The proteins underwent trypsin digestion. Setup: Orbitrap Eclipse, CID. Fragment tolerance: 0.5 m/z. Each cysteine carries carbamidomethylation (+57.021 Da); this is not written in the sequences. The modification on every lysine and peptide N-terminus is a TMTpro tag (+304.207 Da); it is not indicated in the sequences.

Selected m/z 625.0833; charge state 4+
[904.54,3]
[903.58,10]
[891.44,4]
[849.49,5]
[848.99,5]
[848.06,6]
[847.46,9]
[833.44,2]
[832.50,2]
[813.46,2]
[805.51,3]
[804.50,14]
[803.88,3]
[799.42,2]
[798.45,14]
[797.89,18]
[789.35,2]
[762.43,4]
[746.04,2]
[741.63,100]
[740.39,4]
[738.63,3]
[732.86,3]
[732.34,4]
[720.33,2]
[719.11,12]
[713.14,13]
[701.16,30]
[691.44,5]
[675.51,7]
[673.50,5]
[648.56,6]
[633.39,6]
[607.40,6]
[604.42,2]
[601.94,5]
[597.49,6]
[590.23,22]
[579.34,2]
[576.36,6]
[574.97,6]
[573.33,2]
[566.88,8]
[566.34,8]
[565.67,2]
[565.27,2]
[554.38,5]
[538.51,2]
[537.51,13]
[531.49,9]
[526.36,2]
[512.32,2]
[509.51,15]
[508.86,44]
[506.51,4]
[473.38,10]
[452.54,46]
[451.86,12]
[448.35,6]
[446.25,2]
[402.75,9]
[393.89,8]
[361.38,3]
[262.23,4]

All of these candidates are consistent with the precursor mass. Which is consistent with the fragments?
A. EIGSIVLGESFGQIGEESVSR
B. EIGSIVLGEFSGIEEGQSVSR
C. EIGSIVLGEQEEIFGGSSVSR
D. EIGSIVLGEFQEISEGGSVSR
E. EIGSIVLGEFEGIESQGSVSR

B, EIGSIVLGEFSGIEEGQSVSR.

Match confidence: 99%
Matched peaks:
741.63	y14++
452.54	b6++
508.86	b7++
797.89	y15++
804.50	b5
537.51	b8++
713.14	y13++
719.11	b11++
903.58	b6
531.49	y10++
847.46	y16++
402.75	b5++
675.51	b10++
648.56	y12++
633.39	y6
448.35	y4
574.97	y11++
673.50	b4-H2O
691.44	b4
262.23	y2
762.43	y7
891.44	y8
904.54	b6 isotope
361.38	y3
805.51	b5 isotope
604.42	b3